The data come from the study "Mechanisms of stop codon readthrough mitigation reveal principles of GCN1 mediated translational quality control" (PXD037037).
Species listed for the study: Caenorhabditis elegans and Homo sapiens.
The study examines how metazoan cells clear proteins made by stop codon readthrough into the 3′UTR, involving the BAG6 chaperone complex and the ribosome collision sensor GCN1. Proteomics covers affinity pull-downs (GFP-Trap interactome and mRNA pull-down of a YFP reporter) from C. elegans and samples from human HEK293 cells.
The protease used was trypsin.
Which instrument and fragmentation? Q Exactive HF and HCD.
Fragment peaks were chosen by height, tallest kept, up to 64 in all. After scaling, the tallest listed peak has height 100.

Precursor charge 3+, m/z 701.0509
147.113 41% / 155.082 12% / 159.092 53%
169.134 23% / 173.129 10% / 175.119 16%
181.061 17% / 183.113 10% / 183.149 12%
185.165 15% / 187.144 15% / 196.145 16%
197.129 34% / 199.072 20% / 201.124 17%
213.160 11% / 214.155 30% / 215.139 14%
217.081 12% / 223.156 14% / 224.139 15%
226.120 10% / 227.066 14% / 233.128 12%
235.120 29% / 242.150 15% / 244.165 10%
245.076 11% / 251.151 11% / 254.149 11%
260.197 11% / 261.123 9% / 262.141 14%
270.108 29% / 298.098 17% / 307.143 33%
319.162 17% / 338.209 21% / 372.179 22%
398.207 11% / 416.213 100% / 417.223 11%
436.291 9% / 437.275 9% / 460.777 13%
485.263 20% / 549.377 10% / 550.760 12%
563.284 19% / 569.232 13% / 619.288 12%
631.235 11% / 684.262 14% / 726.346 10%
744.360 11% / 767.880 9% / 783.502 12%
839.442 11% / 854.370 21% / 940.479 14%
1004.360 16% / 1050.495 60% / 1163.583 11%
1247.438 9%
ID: QLIVIPHHIPVGIDFDC[Carbamidomethyl]K - 0.99
Mods: carbamidomethylation on C17 | Elemental formula: C97H153N25O25S | Precursor error: +5.6 ppm | Share of listed intensity explained: 32% | Backbone bonds with an ion: 8 of 17 | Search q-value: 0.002 | Protein: Nidogen (nid-1, Q93791) | Organism: Caenorhabditis elegans | Observed mass: 2100.131 Da
Ion assignments: 1050.495: y9, 147.113: y1, 307.143: y2, 214.155: a2, 372.179: int PHH, 338.209: b3-NH3, 854.370: y7, 485.263: int IPHH, 242.150: b2, 224.139: b2-H2O, 684.262: y5, 460.777: b8-H2O²⁺, 1163.583: y10, 254.149: int PVG, 549.377: b5-H2O, 767.880: y13²⁺, 437.275: b4-NH3, 436.291: b4-H2O